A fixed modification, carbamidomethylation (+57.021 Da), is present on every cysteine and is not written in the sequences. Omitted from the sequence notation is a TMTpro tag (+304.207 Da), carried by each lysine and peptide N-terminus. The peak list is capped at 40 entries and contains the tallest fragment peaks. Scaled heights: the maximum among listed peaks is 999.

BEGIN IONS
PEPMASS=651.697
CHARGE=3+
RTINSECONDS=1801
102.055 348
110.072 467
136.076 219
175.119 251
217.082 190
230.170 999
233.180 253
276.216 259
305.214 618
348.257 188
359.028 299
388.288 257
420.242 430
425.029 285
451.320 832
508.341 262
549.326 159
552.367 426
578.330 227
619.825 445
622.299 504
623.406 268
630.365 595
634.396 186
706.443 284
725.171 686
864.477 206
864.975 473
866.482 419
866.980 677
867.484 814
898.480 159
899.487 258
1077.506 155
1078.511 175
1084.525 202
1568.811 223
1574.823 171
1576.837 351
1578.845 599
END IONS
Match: DSDKEM[+15.9949]ATK
Confidence: 0.99
Other possibilities: n/a
Mods: oxidation on M6
Bonds covered: 6 of 8
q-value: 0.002
Protein: A-kinase anchor protein 12 (AKAP12, Q02952)
Protein positions: 119-127
Precursor neutral mass: 1952.069 Da
Order not fixed by the main ion series: S2-D3, E5-M6
Assignments: {"y_1": 451.320, "whole tag": 305.214, "prec-CH4SO 3+": 630.365, "b_3": 622.299, "b_1": 420.242, "y_2": 552.367, "Imm-E": 102.055, "y_4-CH4SO": 706.443, "y_3": 623.406, "y_5": 899.487}

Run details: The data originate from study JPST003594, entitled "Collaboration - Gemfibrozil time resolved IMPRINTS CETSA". The sample comes from Homo sapiens. Sample conditions: strain: PC3; fraction: 8. Proteolysis was carried out with trypsin. Run on Q Exactive, fragmented with HCD.